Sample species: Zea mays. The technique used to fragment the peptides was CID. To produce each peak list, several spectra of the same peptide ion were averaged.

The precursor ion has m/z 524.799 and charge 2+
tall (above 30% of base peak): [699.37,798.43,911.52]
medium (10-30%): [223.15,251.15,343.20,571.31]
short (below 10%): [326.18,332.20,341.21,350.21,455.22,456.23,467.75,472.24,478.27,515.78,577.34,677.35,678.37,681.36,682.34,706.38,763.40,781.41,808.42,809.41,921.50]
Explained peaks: y3+ +PAR 343.20 | y4+ +E 472.24 | y5+ +V 571.31 | y6+ +Q 699.37 | y7+ +V 798.43 | y8+ +L 911.52 | b2+ +HL 251.15 | b3+ +V 350.21 | b4+ +Q 478.27 | b5+ +V 577.34 | b6+ +E 706.38 | y3-NH3+ 326.18 | y4-NH3+ 455.22 | y6-H2O+ 681.36 | y6-NH3+ 682.34 | y7-NH3+ 781.41 | b3-H2O+ 332.20 | a2+ 223.15 | parent-H2O++ 515.78 | int. LVQ 341.21 | int. VQVE 456.23
Interpretation: HLVQVEPAR, probability 99%
Chemical formula: C46H77N15O13
Theoretical neutral mass: 1047.5825 Da
Matched intensity: 92%
Backbone bonds with an ion: 6 of 8
Residues the ladder does not order: P7-R9